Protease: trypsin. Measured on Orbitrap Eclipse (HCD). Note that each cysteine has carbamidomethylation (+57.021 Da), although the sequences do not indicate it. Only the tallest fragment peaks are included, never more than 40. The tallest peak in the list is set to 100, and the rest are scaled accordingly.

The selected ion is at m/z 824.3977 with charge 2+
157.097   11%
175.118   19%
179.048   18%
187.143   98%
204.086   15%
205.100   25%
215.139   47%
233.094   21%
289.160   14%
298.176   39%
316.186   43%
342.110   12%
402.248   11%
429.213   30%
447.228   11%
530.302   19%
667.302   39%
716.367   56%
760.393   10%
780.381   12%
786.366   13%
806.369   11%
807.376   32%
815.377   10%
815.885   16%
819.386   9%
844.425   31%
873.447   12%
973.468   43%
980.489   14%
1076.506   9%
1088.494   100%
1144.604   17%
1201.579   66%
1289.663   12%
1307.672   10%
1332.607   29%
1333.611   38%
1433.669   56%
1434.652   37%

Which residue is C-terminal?
R (arginine).

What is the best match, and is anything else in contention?
TITMLDEQGEQLNR (almost certain, 99%)

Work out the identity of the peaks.
mz,ion
175.118,y1
289.160,y2
402.248,y3
530.302,y4
716.367,y6
844.425,y7
973.468,y8
1088.494,y9
1201.579,y10
1332.607,y11
1433.669,y12
215.139,b2
316.186,b3
447.228,b4
298.176,b3-H2O
429.213,b4-H2O
786.366,b7-H2O
187.143,a2
815.885,prec-NH3(2+)
205.100,int TM-CO
233.094,int TM
1333.611,y11 M+1